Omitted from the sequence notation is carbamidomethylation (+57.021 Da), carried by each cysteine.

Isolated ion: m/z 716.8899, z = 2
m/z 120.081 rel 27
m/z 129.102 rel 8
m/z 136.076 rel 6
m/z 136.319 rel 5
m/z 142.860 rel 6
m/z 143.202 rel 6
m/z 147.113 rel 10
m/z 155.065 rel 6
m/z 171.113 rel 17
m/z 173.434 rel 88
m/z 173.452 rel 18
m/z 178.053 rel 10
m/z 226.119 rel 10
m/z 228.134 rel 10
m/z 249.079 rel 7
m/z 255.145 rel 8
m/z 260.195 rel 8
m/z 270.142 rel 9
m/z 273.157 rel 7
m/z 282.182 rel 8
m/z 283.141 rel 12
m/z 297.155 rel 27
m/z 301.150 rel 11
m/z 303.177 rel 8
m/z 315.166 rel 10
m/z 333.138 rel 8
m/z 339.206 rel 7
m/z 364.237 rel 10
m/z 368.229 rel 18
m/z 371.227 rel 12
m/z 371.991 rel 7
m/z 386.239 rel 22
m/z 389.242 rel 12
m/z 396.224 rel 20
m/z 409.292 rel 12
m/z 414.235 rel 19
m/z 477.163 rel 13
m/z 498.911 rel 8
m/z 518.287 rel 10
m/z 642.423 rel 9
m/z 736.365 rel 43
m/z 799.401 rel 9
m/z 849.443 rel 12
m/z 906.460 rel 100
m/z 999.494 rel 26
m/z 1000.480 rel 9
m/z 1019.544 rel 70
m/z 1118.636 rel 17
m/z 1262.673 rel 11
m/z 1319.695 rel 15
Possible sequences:
* LGGSVLGLSMEEIK, 0.99
Calculated mass: 1431.7643 Da
Precursor error: +0.6 ppm
Share of listed intensity explained: 55%
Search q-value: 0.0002
Source protein: Tubulin polyglutamylase TTLL5 (Ttll5, Q8CHB8)
Residues: 454-467
Measured neutral mass: 1431.765 Da
Labelled peaks: y1-H2O+ = 129.10 | y1+ = 147.11 | b2+ = 171.11 | b3+ = 228.13 | y2+ = 260.20 | b4-H2O+ = 297.16 | GGSV internal = 301.15 | b4+ = 315.17 | y3-H2O+ = 371.23 | a5+ = 386.24 | y3+ = 389.24 | b5-H2O+ = 396.22 | b5+ = 414.24 | SMEE internal = 477.16 | y4+ = 518.29 | y6+ = 736.37 | y7+ = 849.44 | y8+ = 906.46 | y9+ = 1019.54 | y12+ = 1262.67 | y13+ = 1319.70

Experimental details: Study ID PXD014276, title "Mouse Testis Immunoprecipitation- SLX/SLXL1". Sample: Mus musculus. Sample conditions: material: testis lysate; treatment: SLX/SLXL1 antibody immunoprecipitation. Proteins were proteolysed with trypsin. The method of fragmentation was HCD.